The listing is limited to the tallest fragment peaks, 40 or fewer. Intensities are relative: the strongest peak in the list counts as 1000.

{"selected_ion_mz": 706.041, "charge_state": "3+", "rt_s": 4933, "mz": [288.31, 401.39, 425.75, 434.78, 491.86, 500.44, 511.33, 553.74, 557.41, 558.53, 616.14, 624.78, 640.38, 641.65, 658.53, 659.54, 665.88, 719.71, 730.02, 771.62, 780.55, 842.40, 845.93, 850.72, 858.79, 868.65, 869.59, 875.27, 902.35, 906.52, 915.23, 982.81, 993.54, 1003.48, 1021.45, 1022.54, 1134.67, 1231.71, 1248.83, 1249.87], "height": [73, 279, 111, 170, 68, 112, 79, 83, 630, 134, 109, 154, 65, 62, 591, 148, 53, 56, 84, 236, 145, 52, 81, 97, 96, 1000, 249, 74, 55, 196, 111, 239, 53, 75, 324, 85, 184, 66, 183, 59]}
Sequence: EYHETFVDINPLTGVILR, probability 99%
Modifications: none; Calculated monoisotopic mass: 2115.1001 Da; Bonds covered: 10 of 17; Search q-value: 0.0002; Observed mass: 2115.101 Da; Order taken from the database: E1-V7, L17-R18
Peak assignments: 868.65 y8, 557.41 y5, 658.53 y6, 1021.45 b8, 401.39 y3, 869.59 y8 isotope, 982.81 y9, 771.62 y7, 906.52 b7, 1134.67 b9, 624.78 b10++, 659.54 y6 isotope, 780.55 b13++, 558.53 y5 isotope, 500.44 y4, 915.23 b16++, 616.14 b10-H2O++, 850.72 y8-H2O, 858.79 b15++, 1022.54 b8 isotope, 730.02 b12++, 511.33 b8++, 1003.48 b8-H2O, 288.31 y2, 491.86 y9++, 1231.71 b10-NH3, 993.54 a8

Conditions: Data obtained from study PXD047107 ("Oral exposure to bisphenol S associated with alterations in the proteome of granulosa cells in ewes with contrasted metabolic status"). The sample was prepared from Ovis aries. Sample details: strain: Ile-de-France; material: granulosa cells from preovulatory follicles; fraction: gel band 1. The proteins had been digested by trypsin. The instrument used was LTQ Orbitrap Velos. Fragment m/z values are accurate only to about 0.5.